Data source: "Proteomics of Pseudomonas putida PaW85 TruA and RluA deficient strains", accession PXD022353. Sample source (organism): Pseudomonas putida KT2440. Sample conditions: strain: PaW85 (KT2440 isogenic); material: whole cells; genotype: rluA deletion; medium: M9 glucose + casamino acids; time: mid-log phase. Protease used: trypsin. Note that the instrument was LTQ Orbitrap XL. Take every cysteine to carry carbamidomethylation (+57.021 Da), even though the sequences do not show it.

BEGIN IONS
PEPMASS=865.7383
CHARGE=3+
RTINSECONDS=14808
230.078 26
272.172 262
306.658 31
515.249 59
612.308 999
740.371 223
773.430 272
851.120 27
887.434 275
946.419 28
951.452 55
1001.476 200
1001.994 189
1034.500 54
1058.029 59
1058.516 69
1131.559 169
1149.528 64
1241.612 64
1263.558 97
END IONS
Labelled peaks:
mz,ion
230.078,ND internal
272.172,y2
306.658,y6^2
515.249,y5
612.308,y6
740.371,y7
887.434,y8
946.419,b9
1034.500,y9
1149.528,y10
1263.558,y11
Rank 1: ADEFQAANVSLWNDFFQPGGEPR
Match probability: 90%
Mods: none
Elemental formula: C117H163N31O37
Precursor error: +4.0 ppm
Explained intensity: 66%
Cleavages seen: 9 of 22
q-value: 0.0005
Protein match: Acetoacetyl-coenzyme A synthetase (aacs, Q88IC8)
Protein's organism: Pseudomonas putida